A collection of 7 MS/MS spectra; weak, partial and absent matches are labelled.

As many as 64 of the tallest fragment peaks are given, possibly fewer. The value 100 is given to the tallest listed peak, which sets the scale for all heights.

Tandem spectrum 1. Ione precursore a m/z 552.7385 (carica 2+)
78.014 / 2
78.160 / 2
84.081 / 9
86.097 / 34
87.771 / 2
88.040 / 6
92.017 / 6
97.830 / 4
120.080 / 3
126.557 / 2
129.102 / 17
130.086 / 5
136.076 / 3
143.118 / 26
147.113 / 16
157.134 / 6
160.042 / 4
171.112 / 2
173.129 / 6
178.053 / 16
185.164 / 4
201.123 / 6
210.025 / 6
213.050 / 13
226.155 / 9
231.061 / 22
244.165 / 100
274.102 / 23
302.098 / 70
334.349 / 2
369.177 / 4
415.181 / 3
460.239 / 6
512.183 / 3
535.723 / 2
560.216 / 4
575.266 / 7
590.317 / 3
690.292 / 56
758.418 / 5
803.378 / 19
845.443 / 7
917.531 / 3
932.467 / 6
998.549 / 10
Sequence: [Formyl]-SDAIDDTDPK
Match probability: 0.85
Other contenders: S[Formyl]DAIDDTDPK (0.05)
The doubt is over which residue is modified.
Mass error: +0.5 ppm | Residues whose order the peaks leave open: S1-D2, T7-D8
Peak annotations under the best match:
78.014 / 2 unassigned
78.160 / 2 unassigned
84.081 / 9 Imm-K-NH3
86.097 / 34 Imm-L/I
87.771 / 2 unassigned
88.040 / 6 a1
92.017 / 6 unassigned
97.830 / 4 unassigned
120.080 / 3 unassigned
126.557 / 2 unassigned
129.102 / 17 y1-H2O
130.086 / 5 y1-NH3
136.076 / 3 unassigned
143.118 / 26 unassigned
147.113 / 16 y1
157.134 / 6 unassigned
160.042 / 4 unassigned
171.112 / 2 unassigned
173.129 / 6 unassigned
178.053 / 16 unassigned
185.164 / 4 unassigned
201.123 / 6 unassigned
210.025 / 6 unassigned
213.050 / 13 b2-H2O
226.155 / 9 y2-H2O
231.061 / 22 b2
244.165 / 100 y2
274.102 / 23 a3
302.098 / 70 b3
334.349 / 2 unassigned
369.177 / 4 unassigned
415.181 / 3 b4
460.239 / 6 y4
512.183 / 3 unassigned
535.723 / 2 unassigned
560.216 / 4 unassigned
575.266 / 7 y5
590.317 / 3 unassigned
690.292 / 56 y6
758.418 / 5 unassigned
803.378 / 19 y7
845.443 / 7 unassigned
917.531 / 3 unassigned
932.467 / 6 unassigned
998.549 / 10 unassigned

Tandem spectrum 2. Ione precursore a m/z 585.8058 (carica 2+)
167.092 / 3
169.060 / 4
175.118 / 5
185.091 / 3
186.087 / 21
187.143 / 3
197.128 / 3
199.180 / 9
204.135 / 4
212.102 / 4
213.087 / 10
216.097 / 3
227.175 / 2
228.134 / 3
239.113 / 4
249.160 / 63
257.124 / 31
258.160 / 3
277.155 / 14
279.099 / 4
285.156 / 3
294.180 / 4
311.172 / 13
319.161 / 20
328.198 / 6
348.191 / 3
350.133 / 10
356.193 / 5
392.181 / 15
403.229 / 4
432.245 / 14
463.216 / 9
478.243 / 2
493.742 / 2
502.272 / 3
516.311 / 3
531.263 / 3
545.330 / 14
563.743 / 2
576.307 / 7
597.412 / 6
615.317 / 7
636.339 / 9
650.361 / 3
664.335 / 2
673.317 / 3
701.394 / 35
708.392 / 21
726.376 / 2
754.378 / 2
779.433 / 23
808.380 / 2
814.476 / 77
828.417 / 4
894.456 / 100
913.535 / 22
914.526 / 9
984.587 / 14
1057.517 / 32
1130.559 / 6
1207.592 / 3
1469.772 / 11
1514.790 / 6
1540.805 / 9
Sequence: LYDAYLLD[Carbamidomethyl]K
Match probability: 0.70
Other contenders: LYDAYLLDK[Carbamidomethyl] (0.05); none of these (0.25)
The doubt is over which residue is modified.
Peak annotations under the best match:
167.092 / 3 unassigned
169.060 / 4 unassigned
175.118 / 5 unassigned
185.091 / 3 unassigned
186.087 / 21 unassigned
187.143 / 3 unassigned
197.128 / 3 unassigned
199.180 / 9 internal-LL-CO
204.135 / 4 unassigned
212.102 / 4 unassigned
213.087 / 10 unassigned
216.097 / 3 unassigned
227.175 / 2 internal-LL
228.134 / 3 unassigned
239.113 / 4 unassigned
249.160 / 63 a2
257.124 / 31 unassigned
258.160 / 3 unassigned
277.155 / 14 b2
279.099 / 4 internal-YD
285.156 / 3 unassigned
294.180 / 4 unassigned
311.172 / 13 unassigned
319.161 / 20 y2
328.198 / 6 unassigned
348.191 / 3 internal-AYL
350.133 / 10 internal-YDA
356.193 / 5 unassigned
392.181 / 15 b3
403.229 / 4 unassigned
432.245 / 14 y3
463.216 / 9 b4
478.243 / 2 unassigned
493.742 / 2 unassigned
502.272 / 3 unassigned
516.311 / 3 unassigned
531.263 / 3 unassigned
545.330 / 14 y4
563.743 / 2 unassigned
576.307 / 7 unassigned
597.412 / 6 unassigned
615.317 / 7 unassigned
636.339 / 9 unassigned
650.361 / 3 unassigned
664.335 / 2 unassigned
673.317 / 3 unassigned
701.394 / 35 unassigned
708.392 / 21 y5
726.376 / 2 unassigned
754.378 / 2 unassigned
779.433 / 23 y6
808.380 / 2 unassigned
814.476 / 77 unassigned
828.417 / 4 unassigned
894.456 / 100 y7
913.535 / 22 unassigned
914.526 / 9 unassigned
984.587 / 14 unassigned
1057.517 / 32 y8
1130.559 / 6 unassigned
1207.592 / 3 unassigned
1469.772 / 11 unassigned
1514.790 / 6 unassigned
1540.805 / 9 unassigned

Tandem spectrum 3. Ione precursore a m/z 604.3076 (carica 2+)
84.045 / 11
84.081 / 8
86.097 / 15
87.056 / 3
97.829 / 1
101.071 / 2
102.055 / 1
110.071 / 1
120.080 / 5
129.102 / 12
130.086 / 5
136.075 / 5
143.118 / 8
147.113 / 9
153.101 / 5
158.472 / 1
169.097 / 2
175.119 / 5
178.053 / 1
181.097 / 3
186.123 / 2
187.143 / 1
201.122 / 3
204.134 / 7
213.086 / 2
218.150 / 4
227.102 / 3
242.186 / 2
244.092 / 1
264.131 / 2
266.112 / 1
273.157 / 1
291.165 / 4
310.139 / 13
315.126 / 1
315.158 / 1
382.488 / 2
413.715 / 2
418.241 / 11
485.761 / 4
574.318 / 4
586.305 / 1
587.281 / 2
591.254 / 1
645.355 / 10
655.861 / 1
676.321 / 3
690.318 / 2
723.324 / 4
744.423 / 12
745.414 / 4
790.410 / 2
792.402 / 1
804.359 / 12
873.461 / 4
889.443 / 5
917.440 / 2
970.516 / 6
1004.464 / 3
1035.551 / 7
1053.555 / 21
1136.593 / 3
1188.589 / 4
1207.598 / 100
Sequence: D[Carbamidomethyl]RFDVNISGK
Match probability: 0.55
Other contenders: [Carbamidomethyl]-DRFDVNISGK (0.10); DRFD[Carbamidomethyl]VNISGK (0.10); none of these (0.25)
The doubt is over which residue is modified.
Peak annotations under the best match:
84.045 / 11 unassigned
84.081 / 8 Imm-K-NH3
86.097 / 15 Imm-L/I
87.056 / 3 Imm-N
97.829 / 1 unassigned
101.071 / 2 unassigned
102.055 / 1 unassigned
110.071 / 1 unassigned
120.080 / 5 Imm-F
129.102 / 12 y1-H2O
130.086 / 5 y1-NH3
136.075 / 5 unassigned
143.118 / 8 unassigned
147.113 / 9 y1
153.101 / 5 unassigned
158.472 / 1 unassigned
169.097 / 2 unassigned
175.119 / 5 unassigned
178.053 / 1 unassigned
181.097 / 3 unassigned
186.123 / 2 y2-H2O
187.143 / 1 unassigned
201.122 / 3 unassigned
204.134 / 7 y2
213.086 / 2 unassigned
218.150 / 4 unassigned
227.102 / 3 unassigned
242.186 / 2 unassigned
244.092 / 1 unassigned
264.131 / 2 unassigned
266.112 / 1 unassigned
273.157 / 1 y3-H2O
291.165 / 4 y3
310.139 / 13 unassigned
315.126 / 1 unassigned
315.158 / 1 unassigned
382.488 / 2 unassigned
413.715 / 2 unassigned
418.241 / 11 unassigned
485.761 / 4 unassigned
574.318 / 4 unassigned
586.305 / 1 unassigned
587.281 / 2 unassigned
591.254 / 1 b4
645.355 / 10 unassigned
655.861 / 1 unassigned
676.321 / 3 unassigned
690.318 / 2 b5
723.324 / 4 unassigned
744.423 / 12 unassigned
745.414 / 4 unassigned
790.410 / 2 unassigned
792.402 / 1 unassigned
804.359 / 12 b6
873.461 / 4 unassigned
889.443 / 5 a7
917.440 / 2 b7
970.516 / 6 unassigned
1004.464 / 3 b8
1035.551 / 7 y9
1053.555 / 21 unassigned
1136.593 / 3 unassigned
1188.589 / 4 unassigned
1207.598 / 100 parent

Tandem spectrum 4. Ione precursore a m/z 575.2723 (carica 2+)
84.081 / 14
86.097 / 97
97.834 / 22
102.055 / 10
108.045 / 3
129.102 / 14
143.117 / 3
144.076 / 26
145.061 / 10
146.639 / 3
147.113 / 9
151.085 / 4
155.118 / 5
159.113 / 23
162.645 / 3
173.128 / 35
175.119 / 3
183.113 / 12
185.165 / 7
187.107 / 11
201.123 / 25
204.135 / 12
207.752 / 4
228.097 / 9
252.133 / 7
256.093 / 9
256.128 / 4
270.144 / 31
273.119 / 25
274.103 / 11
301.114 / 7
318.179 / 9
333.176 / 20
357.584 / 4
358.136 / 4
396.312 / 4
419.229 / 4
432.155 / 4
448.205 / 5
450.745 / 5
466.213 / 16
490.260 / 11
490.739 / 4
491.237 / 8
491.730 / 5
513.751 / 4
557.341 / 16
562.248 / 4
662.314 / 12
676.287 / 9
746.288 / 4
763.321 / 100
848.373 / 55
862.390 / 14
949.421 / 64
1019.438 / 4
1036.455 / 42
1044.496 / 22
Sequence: LSSVSNNDE[Carbamidomethyl]K
Match probability: 0.70
Other contenders: none of these (0.30)
Peak annotations:
84.081 / 14 Imm-K-NH3
86.097 / 97 Imm-L/I
97.834 / 22 unassigned
102.055 / 10 unassigned
108.045 / 3 unassigned
129.102 / 14 y1-H2O
143.117 / 3 unassigned
144.076 / 26 unassigned
145.061 / 10 unassigned
146.639 / 3 unassigned
147.113 / 9 y1
151.085 / 4 unassigned
155.118 / 5 unassigned
159.113 / 23 internal-SV-CO
162.645 / 3 unassigned
173.128 / 35 a2
175.119 / 3 unassigned
183.113 / 12 b2-H2O
185.165 / 7 unassigned
187.107 / 11 internal-SV
201.123 / 25 b2
204.135 / 12 unassigned
207.752 / 4 unassigned
228.097 / 9 unassigned
252.133 / 7 unassigned
256.093 / 9 unassigned
256.128 / 4 unassigned
270.144 / 31 b3-H2O
273.119 / 25 unassigned
274.103 / 11 unassigned
301.114 / 7 unassigned
318.179 / 9 unassigned
333.176 / 20 y2
357.584 / 4 unassigned
358.136 / 4 unassigned
396.312 / 4 unassigned
419.229 / 4 unassigned
432.155 / 4 unassigned
448.205 / 5 y3
450.745 / 5 unassigned
466.213 / 16 y8-H2O++
490.260 / 11 unassigned
490.739 / 4 unassigned
491.237 / 8 unassigned
491.730 / 5 unassigned
513.751 / 4 unassigned
557.341 / 16 unassigned
562.248 / 4 y4
662.314 / 12 unassigned
676.287 / 9 y5
746.288 / 4 y6-NH3
763.321 / 100 y6
848.373 / 55 unassigned
862.390 / 14 y7
949.421 / 64 y8
1019.438 / 4 unassigned
1036.455 / 42 y9
1044.496 / 22 unassigned

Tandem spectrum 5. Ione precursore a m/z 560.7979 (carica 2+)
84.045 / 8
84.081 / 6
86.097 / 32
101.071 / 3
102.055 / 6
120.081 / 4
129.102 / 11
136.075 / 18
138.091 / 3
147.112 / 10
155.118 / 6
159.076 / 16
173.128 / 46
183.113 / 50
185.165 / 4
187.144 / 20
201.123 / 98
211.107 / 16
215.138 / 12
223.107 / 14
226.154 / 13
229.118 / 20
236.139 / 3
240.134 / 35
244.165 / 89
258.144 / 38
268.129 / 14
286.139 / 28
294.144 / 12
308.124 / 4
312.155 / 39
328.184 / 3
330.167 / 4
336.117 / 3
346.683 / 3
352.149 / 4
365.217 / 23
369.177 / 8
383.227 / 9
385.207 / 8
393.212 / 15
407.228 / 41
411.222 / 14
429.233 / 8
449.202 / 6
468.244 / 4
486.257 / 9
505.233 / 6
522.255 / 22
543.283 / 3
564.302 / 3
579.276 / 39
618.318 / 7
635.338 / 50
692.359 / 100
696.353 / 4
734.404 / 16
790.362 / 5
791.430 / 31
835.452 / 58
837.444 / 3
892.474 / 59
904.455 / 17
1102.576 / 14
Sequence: not identified

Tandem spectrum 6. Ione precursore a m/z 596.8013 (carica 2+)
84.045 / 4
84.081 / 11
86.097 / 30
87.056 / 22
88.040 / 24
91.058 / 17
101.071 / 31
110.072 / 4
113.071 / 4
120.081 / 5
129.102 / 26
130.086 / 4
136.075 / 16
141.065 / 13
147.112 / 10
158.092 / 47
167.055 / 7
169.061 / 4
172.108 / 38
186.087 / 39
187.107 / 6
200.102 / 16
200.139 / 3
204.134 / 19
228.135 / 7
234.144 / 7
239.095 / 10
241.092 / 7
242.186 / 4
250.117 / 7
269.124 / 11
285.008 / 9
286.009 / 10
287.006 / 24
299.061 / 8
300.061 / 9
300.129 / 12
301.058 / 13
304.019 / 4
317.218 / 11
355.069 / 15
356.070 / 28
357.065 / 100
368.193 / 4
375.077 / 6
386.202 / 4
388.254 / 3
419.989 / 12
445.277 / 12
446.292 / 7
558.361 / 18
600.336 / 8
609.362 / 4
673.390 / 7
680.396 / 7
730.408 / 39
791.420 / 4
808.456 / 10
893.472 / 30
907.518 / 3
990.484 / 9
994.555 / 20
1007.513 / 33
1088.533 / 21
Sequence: no confident match

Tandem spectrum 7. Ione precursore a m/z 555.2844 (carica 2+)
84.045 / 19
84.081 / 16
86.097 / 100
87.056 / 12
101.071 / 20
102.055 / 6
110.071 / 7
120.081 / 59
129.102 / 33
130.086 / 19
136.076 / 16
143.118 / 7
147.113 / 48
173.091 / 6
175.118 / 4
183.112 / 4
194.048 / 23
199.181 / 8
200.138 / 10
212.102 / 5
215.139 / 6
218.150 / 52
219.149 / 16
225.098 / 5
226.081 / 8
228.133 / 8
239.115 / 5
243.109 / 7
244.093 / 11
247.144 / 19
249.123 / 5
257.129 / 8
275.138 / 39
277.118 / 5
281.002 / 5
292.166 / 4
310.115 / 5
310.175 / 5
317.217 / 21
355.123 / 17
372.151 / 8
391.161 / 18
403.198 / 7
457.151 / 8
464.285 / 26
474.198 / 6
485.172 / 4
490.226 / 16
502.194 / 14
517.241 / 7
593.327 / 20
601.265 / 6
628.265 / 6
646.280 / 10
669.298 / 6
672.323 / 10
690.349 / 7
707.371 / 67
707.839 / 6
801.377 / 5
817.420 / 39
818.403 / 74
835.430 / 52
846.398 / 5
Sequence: [Formyl]-FVQNEFVAK
Match probability: 0.85
Other contenders: none of these (0.15)
Mass error: -1.0 ppm | Residues whose order the peaks leave open: F1-V2
Peak annotations:
84.045 / 19 Imm-E-H2O
84.081 / 16 Imm-K-NH3
86.097 / 100 unassigned
87.056 / 12 Imm-N
101.071 / 20 Imm-Q
102.055 / 6 Imm-E
110.071 / 7 unassigned
120.081 / 59 Imm-F
129.102 / 33 y1-H2O
130.086 / 19 y1-NH3
136.076 / 16 unassigned
143.118 / 7 unassigned
147.113 / 48 y1
173.091 / 6 unassigned
175.118 / 4 unassigned
183.112 / 4 unassigned
194.048 / 23 unassigned
199.181 / 8 unassigned
200.138 / 10 y2-H2O
212.102 / 5 unassigned
215.139 / 6 unassigned
218.150 / 52 y2
219.149 / 16 unassigned
225.098 / 5 unassigned
226.081 / 8 internal-NE-H2O
228.133 / 8 internal-VQ
239.115 / 5 unassigned
243.109 / 7 internal-QN
244.093 / 11 internal-NE
247.144 / 19 a2
249.123 / 5 internal-EF-CO
257.129 / 8 b2-H2O
275.138 / 39 b2
277.118 / 5 internal-EF
281.002 / 5 unassigned
292.166 / 4 unassigned
310.115 / 5 unassigned
310.175 / 5 unassigned
317.217 / 21 y3
355.123 / 17 unassigned
372.151 / 8 internal-QNE
391.161 / 18 internal-NEF
403.198 / 7 b3
457.151 / 8 unassigned
464.285 / 26 y4
474.198 / 6 unassigned
485.172 / 4 unassigned
490.226 / 16 internal-NEFV
502.194 / 14 unassigned
517.241 / 7 b4
593.327 / 20 y5
601.265 / 6 unassigned
628.265 / 6 b5-H2O
646.280 / 10 b5
669.298 / 6 unassigned
672.323 / 10 unassigned
690.349 / 7 y6-NH3
707.371 / 67 y6
707.839 / 6 unassigned
801.377 / 5 unassigned
817.420 / 39 y7-H2O
818.403 / 74 y7-NH3
835.430 / 52 y7
846.398 / 5 unassigned

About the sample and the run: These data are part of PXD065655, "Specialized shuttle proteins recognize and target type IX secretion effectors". Organism: Flavobacterium johnsoniae. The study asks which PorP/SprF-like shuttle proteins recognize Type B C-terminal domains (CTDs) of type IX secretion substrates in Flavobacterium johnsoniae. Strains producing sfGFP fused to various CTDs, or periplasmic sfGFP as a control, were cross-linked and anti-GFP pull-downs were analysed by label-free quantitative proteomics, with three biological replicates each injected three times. Protein digestion was performed with trypsin. Data acquired on Q Exactive Plus. Peaks come from MaxQuant's processed lists, in which most multiply charged fragments are given as 1+.